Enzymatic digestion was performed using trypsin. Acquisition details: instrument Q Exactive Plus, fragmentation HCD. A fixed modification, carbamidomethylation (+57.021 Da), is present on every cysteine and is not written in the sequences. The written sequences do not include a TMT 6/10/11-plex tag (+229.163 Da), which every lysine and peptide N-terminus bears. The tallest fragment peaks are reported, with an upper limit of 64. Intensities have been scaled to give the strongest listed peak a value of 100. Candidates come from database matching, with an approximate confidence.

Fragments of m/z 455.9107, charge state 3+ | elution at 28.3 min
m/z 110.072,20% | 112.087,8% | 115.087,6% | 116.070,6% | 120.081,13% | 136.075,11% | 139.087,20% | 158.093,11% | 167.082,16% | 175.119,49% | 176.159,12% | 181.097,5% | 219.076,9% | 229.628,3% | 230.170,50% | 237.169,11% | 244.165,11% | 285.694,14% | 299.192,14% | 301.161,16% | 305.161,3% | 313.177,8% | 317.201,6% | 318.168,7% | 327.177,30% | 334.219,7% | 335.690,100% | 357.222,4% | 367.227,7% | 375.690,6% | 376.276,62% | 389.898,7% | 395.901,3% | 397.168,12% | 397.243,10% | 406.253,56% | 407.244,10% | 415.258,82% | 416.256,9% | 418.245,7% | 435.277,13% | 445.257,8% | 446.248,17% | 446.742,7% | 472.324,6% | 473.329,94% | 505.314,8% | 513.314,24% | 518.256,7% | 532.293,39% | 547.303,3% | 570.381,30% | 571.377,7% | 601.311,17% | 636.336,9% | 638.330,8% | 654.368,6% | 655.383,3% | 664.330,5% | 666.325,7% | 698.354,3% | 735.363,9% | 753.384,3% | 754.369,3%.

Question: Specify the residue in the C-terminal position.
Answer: That is lysine (K).

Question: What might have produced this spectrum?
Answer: STNS(ph)PPPK, probability 99%

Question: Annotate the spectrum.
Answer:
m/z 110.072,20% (unassigned) | 112.087,8% (unassigned) | 115.087,6% (unassigned) | 116.070,6% (unassigned) | 120.081,13% (unassigned) | 136.075,11% (unassigned) | 139.087,20% (unassigned) | 158.093,11% (unassigned) | 167.082,16% (unassigned) | 175.119,49% (unassigned) | 176.159,12% (unassigned) | 181.097,5% (unassigned) | 219.076,9% (unassigned) | 229.628,3% (unassigned) | 230.170,50% (intact tag) | 237.169,11% (y2(2+)) | 244.165,11% (unassigned) | 285.694,14% (y3(2+)) | 299.192,14% (unassigned) | 301.161,16% (unassigned) | 305.161,3% (unassigned) | 313.177,8% (unassigned) | 317.201,6% (b1) | 318.168,7% (unassigned) | 327.177,30% (unassigned) | 334.219,7% (y4(2+)) | 335.690,100% (unassigned) | 357.222,4% (unassigned) | 367.227,7% (unassigned) | 375.690,6% (unassigned) | 376.276,62% (y1) | 389.898,7% (unassigned) | 395.901,3% (unassigned) | 397.168,12% (unassigned) | 397.243,10% (unassigned) | 406.253,56% (unassigned) | 407.244,10% (unassigned) | 415.258,82% (unassigned) | 416.256,9% (unassigned) | 418.245,7% (b2) | 435.277,13% (unassigned) | 445.257,8% (unassigned) | 446.248,17% (unassigned) | 446.742,7% (unassigned) | 472.324,6% (unassigned) | 473.329,94% (y2) | 505.314,8% (unassigned) | 513.314,24% (unassigned) | 518.256,7% (unassigned) | 532.293,39% (b3) | 547.303,3% (unassigned) | 570.381,30% (y3) | 571.377,7% (unassigned) | 601.311,17% (b4-H3PO4) | 636.336,9% (unassigned) | 638.330,8% (unassigned) | 654.368,6% (unassigned) | 655.383,3% (unassigned) | 664.330,5% (unassigned) | 666.325,7% (unassigned) | 698.354,3% (unassigned) | 735.363,9% (unassigned) | 753.384,3% (unassigned) | 754.369,3% (unassigned).

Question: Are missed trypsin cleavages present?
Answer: No, none.

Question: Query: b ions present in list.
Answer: b1, b2 and b3.

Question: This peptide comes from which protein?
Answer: Transcription factor SOX-5 (Sox5, P35710), residues 379 to 386.

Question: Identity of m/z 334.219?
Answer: The peak at m/z 334.219 is the ion y4(2+), which here means the last 4 residues (PPPK), charge 2+.